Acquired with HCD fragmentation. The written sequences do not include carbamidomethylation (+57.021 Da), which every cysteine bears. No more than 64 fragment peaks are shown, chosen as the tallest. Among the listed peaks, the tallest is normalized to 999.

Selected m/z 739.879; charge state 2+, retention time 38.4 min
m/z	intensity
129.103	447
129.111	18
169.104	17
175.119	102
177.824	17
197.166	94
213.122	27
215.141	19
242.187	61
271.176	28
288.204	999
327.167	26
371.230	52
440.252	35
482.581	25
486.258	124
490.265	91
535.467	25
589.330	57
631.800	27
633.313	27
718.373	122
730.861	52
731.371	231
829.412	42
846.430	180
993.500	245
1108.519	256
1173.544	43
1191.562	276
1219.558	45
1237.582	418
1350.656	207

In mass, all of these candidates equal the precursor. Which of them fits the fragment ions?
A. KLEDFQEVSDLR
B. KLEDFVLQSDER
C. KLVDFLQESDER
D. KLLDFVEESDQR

Selected: A, KLEDFQEVSDLR.

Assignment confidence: very high, 99%
Annotated peaks:
* 175.119 = y1
* 242.187 = b2
* 271.176 = y2-NH3
* 288.204 = y2
* 371.230 = b3
* 486.258 = b4
* 490.265 = y4
* 589.330 = y5
* 718.373 = y6
* 730.861 = precursor-H2O++
* 731.371 = precursor-NH3++
* 829.412 = y7-NH3
* 846.430 = y7
* 993.500 = y8
* 1108.519 = y9
* 1173.544 = b10-H2O
* 1191.562 = b10
* 1219.558 = y10-H2O
* 1237.582 = y10
* 1350.656 = y11